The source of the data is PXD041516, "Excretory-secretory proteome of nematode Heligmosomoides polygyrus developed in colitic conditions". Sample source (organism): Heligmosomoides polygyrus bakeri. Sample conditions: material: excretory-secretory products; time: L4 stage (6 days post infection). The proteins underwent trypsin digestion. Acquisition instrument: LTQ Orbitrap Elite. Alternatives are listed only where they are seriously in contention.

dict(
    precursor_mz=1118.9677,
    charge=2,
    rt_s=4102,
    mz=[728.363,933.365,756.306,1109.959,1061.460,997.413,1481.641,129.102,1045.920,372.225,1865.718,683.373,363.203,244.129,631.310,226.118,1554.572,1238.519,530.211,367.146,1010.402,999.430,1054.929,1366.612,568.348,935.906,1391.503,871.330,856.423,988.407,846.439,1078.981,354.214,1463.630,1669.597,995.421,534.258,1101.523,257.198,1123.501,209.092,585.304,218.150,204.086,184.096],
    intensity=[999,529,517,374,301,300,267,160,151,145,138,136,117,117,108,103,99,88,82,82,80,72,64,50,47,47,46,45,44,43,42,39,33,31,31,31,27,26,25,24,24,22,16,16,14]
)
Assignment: DKKPVDYC(mmts)QDKDPEYC(mmts)AK - very strong
Mods: methylthio (MMTS) blocking on C8 and methylthio (MMTS) blocking on C16
Calculated mass: 2235.9309 Da
Mass error: -4.5 ppm
Backbone bonds with an ion: 14 of 17
Source protein: ShKT domain-containing protein (HPBE_LOCUS25670, A0A183GSK1)
Position in protein: 23-40
Organism: Heligmosomoides polygyrus
Neutral mass: 2235.921 Da
Stretches of unproven order: P4-V5, C8-Q9, P13-E14
Matched peaks: y1-H2O (129.102), y2 (218.150), b2-H2O (226.118), b2 (244.129), int. KK (257.198), b3-H2O (354.214), y3 (367.146), b3 (372.225), y4 (530.211), b5 (568.348), b6 (683.373), y6 (756.306), b7 (846.439), y7 (871.330), y15 2+ (933.365), b15 2+ (935.906), y16-H2O 2+ (988.407), y16 2+ (997.413), y8 (999.430), b16 2+ (1010.402), b17 2+ (1045.920), y17 2+ (1061.460), parent-H2O 2+ (1109.959), b9 (1123.501), b10 (1238.519), b11 (1366.612), y11 (1391.503), b12-H2O (1463.630), b12 (1481.641), y12 (1554.572), y13 (1669.597), y15 (1865.718)